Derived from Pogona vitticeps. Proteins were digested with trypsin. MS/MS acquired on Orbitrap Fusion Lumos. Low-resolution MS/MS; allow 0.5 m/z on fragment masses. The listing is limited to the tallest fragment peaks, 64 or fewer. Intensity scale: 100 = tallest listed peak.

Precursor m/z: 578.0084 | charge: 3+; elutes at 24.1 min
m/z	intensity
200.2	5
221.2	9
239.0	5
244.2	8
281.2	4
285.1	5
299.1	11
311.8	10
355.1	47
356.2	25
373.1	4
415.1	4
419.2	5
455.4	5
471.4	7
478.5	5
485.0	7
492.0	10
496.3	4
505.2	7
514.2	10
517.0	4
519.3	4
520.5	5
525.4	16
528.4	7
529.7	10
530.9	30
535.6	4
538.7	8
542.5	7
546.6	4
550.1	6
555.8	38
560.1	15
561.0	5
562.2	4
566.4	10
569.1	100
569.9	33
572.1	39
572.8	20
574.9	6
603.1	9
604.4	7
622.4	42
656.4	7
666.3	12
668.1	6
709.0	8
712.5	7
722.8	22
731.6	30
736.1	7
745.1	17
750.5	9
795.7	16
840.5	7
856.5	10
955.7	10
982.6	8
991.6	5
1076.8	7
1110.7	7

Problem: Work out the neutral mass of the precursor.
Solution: Taking the proton mass 1.00728 off the m/z and then multiplying by 3 gives 1731.003 Da.

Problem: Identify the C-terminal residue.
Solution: Lysine, K.

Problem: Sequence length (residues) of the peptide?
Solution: Number of residues: 16.

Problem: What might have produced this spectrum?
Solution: AAKQEKPTKKPPPSPK (confidence 99%)

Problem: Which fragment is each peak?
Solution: b4²⁺ (200.2); y2 (244.2); y6²⁺ (311.8); b9²⁺ (492.0); y5 (525.4); b5 (528.4); b15³⁺ or y10-H2O²⁺ (529.7); y14³⁺ (530.9); b10²⁺ (555.8); precursor-H2O³⁺ (572.1); y11²⁺ (603.1); y6 (622.4); b6 (656.4); y13²⁺ (731.6); b14²⁺ (745.1); y7 (750.5); y14²⁺ (795.7); b9 (982.6); y10 (1076.8); b10 (1110.7)

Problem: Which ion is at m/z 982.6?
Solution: You are looking at b9 at m/z 982.6, which corresponds to the first 9 residues (AAKQEKPTK), charge 1+.